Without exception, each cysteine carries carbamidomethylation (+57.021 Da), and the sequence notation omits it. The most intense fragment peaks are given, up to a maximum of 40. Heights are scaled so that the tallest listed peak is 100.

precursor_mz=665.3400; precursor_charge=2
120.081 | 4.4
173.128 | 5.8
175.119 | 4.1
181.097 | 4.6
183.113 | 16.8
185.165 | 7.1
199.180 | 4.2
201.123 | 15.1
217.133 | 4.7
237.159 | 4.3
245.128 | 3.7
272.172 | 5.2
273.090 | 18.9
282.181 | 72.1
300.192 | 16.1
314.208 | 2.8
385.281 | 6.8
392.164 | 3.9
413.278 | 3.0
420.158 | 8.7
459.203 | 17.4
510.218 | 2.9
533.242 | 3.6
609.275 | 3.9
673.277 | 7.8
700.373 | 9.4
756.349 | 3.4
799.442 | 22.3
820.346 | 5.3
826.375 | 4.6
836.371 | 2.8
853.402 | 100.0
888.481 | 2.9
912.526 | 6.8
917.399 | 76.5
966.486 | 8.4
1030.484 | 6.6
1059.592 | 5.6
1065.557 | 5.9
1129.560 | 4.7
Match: VTVIPFYM[+15.9949]GMR [0.60]; VTVIPFYMGM[+15.9949]R [0.40]
The fragments leave the site open.
Organism: Homo sapiens
Peak assignments (best match): F immonium at 120.081 | a2 at 173.128 | y1 at 175.119 | b2-H2O at 183.113 | b2 at 201.123 | internal PF-CO at 217.133 | internal PF at 245.128 | b3-H2O at 282.181 | b3 at 300.192 | internal TVI at 314.208 | a4 at 385.281 | b4 at 413.278 | y7^2 at 459.203 | y4 at 510.218 | y5 at 673.277 | y6-CH4SO at 756.349 | y6 at 820.346 | y7-CH4SO at 853.402 | y7 at 917.399 | y8-CH4SO at 966.486 | y8 at 1030.484 | y9-CH4SO at 1065.557 | y9 at 1129.560

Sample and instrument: The biological material was derived from Homo sapiens. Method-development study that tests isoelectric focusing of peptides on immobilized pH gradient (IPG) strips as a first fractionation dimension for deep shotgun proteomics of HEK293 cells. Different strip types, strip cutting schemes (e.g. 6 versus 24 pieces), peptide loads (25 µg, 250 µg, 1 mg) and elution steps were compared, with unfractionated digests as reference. Sample conditions: run type: fraction series; strain: HEK293; material: cells; fraction: 20. Protein cleavage by trypsin. The experiment used HCD for fragmentation.